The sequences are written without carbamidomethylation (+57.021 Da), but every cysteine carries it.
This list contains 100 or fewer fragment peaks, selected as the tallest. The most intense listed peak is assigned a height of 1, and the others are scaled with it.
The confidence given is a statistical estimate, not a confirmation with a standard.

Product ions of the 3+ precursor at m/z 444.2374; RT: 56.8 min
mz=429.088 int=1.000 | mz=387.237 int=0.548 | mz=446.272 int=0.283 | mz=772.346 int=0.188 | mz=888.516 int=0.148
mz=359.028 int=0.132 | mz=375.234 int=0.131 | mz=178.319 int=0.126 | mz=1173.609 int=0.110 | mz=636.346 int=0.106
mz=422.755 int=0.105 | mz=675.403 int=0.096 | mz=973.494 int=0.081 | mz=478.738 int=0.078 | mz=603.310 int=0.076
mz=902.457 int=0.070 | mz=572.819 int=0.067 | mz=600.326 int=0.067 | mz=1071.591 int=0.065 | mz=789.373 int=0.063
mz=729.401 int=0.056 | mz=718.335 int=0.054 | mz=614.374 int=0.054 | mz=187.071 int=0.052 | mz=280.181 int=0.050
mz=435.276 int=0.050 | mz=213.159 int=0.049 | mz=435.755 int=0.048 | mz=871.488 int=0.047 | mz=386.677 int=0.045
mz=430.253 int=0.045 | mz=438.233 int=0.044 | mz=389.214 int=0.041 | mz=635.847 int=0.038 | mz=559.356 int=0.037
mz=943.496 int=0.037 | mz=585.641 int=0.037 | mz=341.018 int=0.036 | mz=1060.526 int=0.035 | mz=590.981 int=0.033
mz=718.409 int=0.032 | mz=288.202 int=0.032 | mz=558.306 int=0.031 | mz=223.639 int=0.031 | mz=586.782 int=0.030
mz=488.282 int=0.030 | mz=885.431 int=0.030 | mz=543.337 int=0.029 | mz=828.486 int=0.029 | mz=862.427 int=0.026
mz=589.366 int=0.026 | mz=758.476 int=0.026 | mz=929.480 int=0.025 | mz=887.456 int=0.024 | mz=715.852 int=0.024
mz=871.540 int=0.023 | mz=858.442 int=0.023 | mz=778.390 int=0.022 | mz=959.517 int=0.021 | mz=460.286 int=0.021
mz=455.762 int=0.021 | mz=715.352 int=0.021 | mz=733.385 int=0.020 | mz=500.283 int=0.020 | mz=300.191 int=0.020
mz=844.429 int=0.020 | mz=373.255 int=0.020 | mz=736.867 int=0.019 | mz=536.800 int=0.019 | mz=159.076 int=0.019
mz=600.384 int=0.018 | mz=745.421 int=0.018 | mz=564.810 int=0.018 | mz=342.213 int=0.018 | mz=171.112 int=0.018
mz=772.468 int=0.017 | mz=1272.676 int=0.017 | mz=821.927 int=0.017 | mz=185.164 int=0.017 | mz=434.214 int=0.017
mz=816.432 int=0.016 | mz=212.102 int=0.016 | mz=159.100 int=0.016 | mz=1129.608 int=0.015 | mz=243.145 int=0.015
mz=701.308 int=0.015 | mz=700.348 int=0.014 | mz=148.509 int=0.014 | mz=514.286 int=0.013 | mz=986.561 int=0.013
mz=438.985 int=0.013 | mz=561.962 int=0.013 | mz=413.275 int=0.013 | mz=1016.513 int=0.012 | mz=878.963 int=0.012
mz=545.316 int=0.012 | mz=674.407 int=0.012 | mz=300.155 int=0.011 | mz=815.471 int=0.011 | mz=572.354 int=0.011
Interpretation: DAGKVDDALASIR (0.99)
PTMs: none
Formula: C55H95N17O21
Monoisotopic mass: 1329.6888 Da
Mass error: +1.1 ppm
Bond coverage: 12 of 12
Neutral mass: 1329.690 Da
Peak labels: y2 (288.202), y3 (375.234), y4 (446.272), y4²⁺ (223.639), y5 (559.356), y5²⁺ (280.181), y7 (745.421), y9 (959.517), y11²⁺ (572.819), z1 (159.100), z4 (430.253), z5 (543.337), z6 (614.374), z7 (729.401), z8 (844.429), z9 (943.496), z10 (1071.591), z11²⁺ (564.810), z12²⁺ (600.326), b2 (187.071), b7 (701.308), b8 (772.346), b8²⁺ (386.677), b9 (885.431), b10²⁺ (478.738), c4 (389.214), c5 (488.282), c6 (603.310), c7 (718.335), c8 (789.373), c9 (902.457), c10 (973.494), c11 (1060.526), c12 (1173.609), b9-H2O²⁺ (434.214), a2 (159.076), p-H2O³⁺ (438.233), internal-DAL (300.155)

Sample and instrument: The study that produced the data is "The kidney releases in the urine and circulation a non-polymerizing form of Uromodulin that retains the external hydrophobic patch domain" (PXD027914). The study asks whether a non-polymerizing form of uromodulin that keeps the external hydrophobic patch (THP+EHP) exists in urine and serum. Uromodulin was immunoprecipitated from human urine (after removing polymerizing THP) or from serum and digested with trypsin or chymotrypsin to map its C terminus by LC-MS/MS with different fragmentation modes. Sample conditions: organism: Homo sapiens; method: Orbitrap Fusion Lumos, trypsin digest, EThcD. The proteins underwent trypsin digestion. Precursors were fragmented using EThcD.